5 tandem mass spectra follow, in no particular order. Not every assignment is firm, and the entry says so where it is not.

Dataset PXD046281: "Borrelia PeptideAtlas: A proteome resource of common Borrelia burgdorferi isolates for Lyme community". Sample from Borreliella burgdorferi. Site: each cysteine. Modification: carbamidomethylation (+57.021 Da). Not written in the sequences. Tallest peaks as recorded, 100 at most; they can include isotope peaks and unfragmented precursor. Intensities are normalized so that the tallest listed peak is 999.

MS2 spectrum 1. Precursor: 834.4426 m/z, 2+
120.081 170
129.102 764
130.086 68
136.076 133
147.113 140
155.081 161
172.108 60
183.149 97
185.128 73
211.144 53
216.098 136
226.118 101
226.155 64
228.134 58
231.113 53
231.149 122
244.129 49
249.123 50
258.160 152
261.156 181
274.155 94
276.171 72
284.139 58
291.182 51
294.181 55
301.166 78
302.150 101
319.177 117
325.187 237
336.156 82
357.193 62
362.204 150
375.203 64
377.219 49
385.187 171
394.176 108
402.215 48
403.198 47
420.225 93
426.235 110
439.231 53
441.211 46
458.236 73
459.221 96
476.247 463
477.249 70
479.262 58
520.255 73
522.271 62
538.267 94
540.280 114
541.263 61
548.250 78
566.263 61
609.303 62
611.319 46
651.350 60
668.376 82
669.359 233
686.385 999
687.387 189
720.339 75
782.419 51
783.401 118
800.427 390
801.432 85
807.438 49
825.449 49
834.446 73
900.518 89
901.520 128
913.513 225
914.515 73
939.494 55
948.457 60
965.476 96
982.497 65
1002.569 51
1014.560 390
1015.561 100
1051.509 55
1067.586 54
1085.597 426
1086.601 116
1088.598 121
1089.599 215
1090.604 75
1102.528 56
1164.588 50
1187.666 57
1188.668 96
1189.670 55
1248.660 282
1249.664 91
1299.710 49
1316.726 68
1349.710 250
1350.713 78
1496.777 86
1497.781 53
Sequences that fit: no peptide assigned
Precursor neutral mass: 1666.871 Da

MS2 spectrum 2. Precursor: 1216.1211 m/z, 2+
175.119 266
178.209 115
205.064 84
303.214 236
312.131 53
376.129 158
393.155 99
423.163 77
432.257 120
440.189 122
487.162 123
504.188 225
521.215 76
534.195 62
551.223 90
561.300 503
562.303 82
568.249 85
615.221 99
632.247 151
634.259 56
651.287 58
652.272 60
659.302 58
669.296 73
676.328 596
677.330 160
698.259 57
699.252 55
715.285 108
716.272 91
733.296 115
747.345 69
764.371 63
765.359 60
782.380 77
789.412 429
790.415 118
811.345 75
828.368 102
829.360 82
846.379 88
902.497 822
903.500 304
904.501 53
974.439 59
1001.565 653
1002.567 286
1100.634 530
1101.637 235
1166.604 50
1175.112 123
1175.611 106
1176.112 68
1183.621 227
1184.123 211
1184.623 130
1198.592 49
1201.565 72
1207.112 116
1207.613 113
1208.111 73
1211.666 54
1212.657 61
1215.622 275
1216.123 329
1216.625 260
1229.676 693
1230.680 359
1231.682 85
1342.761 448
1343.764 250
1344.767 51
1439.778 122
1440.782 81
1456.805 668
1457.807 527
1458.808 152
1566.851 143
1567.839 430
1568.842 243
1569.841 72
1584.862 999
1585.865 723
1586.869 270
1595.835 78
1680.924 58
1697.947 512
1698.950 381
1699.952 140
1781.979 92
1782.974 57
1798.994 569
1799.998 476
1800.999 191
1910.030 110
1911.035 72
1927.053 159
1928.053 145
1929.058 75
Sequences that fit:
1. M(+15.99)GGNQQTIQNLEVVLIDEEKR isolated at M+1 (99%)
Precursor neutral mass: 2430.228 Da (M+1 peak)
Fragment assignments: 175.119 (y1), 205.064 (b2), 303.214 (y2), 312.131 (b4-CH4SO), 376.129 (b4), 432.257 (y3), 440.189 (b5-CH4SO), 487.162 (b5-NH3), 504.188 (b5), 561.300 (y4), 562.303 (y4 iso1), 568.249 (b6-CH4SO), 615.221 (b6-NH3), 632.247 (b6), 659.302 (y5-NH3), 669.296 (b7-CH4SO), 676.328 (y5), 677.330 (y5 iso1), 715.285 (b7-H2O), 716.272 (b7-NH3), 733.296 (b7), 782.380 (b8-CH4SO), 789.412 (y6), 790.415 (y6 iso1), 828.368 (b8-H2O), 829.360 (b8-NH3), 846.379 (b8), 902.497 (y7), 903.500 (y7 iso1), 904.501 (y7 iso2), 974.439 (b9), 1001.565 (y8), 1002.567 (y8 iso1), 1100.634 (y9), 1101.637 (y9 iso1), 1183.621 (prec-CH4SO++), 1184.123 (prec-CH4SO++ iso1), 1184.623 (prec-CH4SO++ iso2), 1201.565 (b11), 1207.112 (prec-NH3++), 1207.613 (prec-NH3++ iso1), 1208.111 (prec-NH3++ iso2), 1211.666 (y10-H2O), 1212.657 (y10-NH3), 1215.622 (prec++), 1216.123 (prec++ iso1), 1216.625 (prec++ iso2), 1229.676 (y10), 1230.680 (y10 iso1), 1231.682 (y10 iso2), 1342.761 (y11), 1343.764 (y11 iso1), 1344.767 (y11 iso2), 1439.778 (y12-NH3), 1440.782 (y12-NH3 iso1), 1456.805 (y12), 1457.807 (y12 iso1), 1458.808 (y12 iso2), 1566.851 (y13-H2O), 1567.839 (y13-NH3), 1568.842 (y13-NH3 iso1), 1569.841 (y13-NH3 iso2), 1584.862 (y13), 1585.865 (y13 iso1), 1586.869 (y13 iso2), 1680.924 (y14-NH3), 1697.947 (y14), 1698.950 (y14 iso1), 1699.952 (y14 iso2), 1781.979 (y15-NH3), 1782.974 (y15-NH3 iso1), 1798.994 (y15), 1799.998 (y15 iso1), 1800.999 (y15 iso2), 1910.030 (y16-NH3), 1911.035 (y16-NH3 iso1), 1927.053 (y16), 1928.053 (y16 iso1), 1929.058 (y16 iso2)

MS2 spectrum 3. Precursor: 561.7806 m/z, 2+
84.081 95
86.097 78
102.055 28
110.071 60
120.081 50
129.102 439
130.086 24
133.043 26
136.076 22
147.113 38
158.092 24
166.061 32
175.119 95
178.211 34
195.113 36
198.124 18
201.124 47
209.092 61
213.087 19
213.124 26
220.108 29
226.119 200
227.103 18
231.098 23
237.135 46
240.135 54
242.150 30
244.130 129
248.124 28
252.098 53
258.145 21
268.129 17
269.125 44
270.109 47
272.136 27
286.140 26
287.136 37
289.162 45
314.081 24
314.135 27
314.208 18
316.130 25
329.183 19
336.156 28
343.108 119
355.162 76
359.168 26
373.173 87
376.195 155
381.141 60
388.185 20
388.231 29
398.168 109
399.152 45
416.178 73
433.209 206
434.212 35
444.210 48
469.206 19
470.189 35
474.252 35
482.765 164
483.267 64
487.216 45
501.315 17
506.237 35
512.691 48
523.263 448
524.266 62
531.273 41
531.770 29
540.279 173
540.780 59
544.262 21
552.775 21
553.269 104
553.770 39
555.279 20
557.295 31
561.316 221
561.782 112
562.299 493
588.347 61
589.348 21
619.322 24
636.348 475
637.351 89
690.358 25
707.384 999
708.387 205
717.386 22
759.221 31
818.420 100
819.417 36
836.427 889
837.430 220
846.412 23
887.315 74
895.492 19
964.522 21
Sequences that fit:
1. (+42.01)-DKEALFSNR isolated at M+1 (90%)
Precursor neutral mass: 1121.547 Da (M+1 peak)
Fragment assignments: 84.081 (K-NH3 immonium), 86.097 (L/I immonium), 102.055 (E immonium), 120.081 (F immonium), 158.092 (y1-NH3), 175.119 (y1), 258.145 (a2), 268.129 (b2-H2O), 272.136 (y2-NH3), 286.140 (b2), 289.162 (y2), 329.183 (int(KEA)), 359.168 (y3-NH3), 376.195 (y3), 474.252 (y8-NH3++), 482.765 (y8++), 483.267 (y8++ iso1), 506.237 (y4-NH3), 523.263 (y4), 524.266 (y4 iso1), 552.775 (prec-NH3++), 553.269 (prec-NH3++ iso1), 553.770 (prec-NH3++ iso2), 619.322 (y5-NH3), 636.348 (y5), 637.351 (y5 iso1), 690.358 (y6-NH3), 707.384 (y6), 708.387 (y6 iso1), 818.420 (y7-H2O), 819.417 (y7-H2O iso1), 836.427 (y7), 837.430 (y7 iso1), 964.522 (y8)

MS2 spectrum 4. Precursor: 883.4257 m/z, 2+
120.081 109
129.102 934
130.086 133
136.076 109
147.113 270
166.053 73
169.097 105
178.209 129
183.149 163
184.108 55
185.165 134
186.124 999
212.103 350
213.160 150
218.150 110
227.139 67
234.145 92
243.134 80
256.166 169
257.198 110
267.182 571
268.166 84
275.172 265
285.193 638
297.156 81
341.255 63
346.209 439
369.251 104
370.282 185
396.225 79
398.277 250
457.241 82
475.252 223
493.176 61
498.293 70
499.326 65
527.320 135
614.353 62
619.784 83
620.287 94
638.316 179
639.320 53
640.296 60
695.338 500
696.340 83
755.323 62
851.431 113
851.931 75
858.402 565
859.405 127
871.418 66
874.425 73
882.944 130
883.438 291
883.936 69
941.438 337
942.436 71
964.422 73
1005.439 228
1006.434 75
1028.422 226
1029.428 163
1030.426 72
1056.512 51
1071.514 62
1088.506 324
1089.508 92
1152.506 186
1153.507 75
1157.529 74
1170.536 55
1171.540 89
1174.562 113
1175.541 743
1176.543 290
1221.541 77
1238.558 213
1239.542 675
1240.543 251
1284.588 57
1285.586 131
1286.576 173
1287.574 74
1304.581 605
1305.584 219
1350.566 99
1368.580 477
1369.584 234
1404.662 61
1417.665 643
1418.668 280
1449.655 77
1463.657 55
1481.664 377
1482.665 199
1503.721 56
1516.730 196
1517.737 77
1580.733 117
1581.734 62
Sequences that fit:
1. GKVLESFM(+15.99)YGYEAGAK (99%)
Precursor neutral mass: 1764.837 Da
Fragment assignments: 120.081 (F immonium), 129.102 (y1-H2O), 130.086 (y1-NH3), 136.076 (Y immonium), 147.113 (y1), 169.097 (b2-NH3), 185.165 (int(VL-CO)), 186.124 (b2), 213.160 (int(VL)), 218.150 (y2), 243.134 (int(LE)), 257.198 (a3), 267.182 (b3-H2O), 268.166 (b3-NH3), 275.172 (y3), 285.193 (b3), 341.255 (int(KVL)), 346.209 (y4), 370.282 (a4), 398.277 (b4), 457.241 (y5-H2O), 475.252 (y5), 499.326 (a5), 527.320 (b5), 614.353 (b6), 638.316 (y6), 639.320 (y6 iso1), 695.338 (y7), 696.340 (y7 iso1), 851.431 (prec-CH4SO++), 851.931 (prec-CH4SO++ iso1), 858.402 (y8), 859.405 (y8 iso1), 874.425 (prec-H2O++), 883.438 (prec++), 883.936 (prec++ iso1), 941.438 (y9-CH4SO), 942.436 (y9-CH4SO iso1), 1005.439 (y9), 1006.434 (y9 iso1), 1071.514 (b9), 1088.506 (y10-CH4SO), 1089.508 (y10-CH4SO iso1), 1152.506 (y10), 1153.507 (y10 iso1), 1175.541 (y11-CH4SO), 1176.543 (y11-CH4SO iso1), 1239.542 (y11), 1240.543 (y11 iso1), 1304.581 (y12-CH4SO), 1305.584 (y12-CH4SO iso1), 1350.566 (y12-H2O), 1368.580 (y12), 1369.584 (y12 iso1), 1417.665 (y13-CH4SO), 1418.668 (y13-CH4SO iso1), 1463.657 (y13-H2O), 1481.664 (y13), 1482.665 (y13 iso1), 1516.730 (y14-CH4SO), 1517.737 (y14-CH4SO iso1), 1580.733 (y14), 1581.734 (y14 iso1)

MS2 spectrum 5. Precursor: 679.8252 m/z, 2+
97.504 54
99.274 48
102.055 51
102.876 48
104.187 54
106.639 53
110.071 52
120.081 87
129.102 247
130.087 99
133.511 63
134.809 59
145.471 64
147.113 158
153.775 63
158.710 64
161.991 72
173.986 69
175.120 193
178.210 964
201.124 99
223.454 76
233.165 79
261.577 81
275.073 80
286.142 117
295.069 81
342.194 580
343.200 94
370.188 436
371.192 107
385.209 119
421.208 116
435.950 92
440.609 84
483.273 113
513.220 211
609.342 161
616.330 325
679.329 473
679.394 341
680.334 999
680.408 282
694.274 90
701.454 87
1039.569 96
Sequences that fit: no confident match
Precursor neutral mass: 1357.636 Da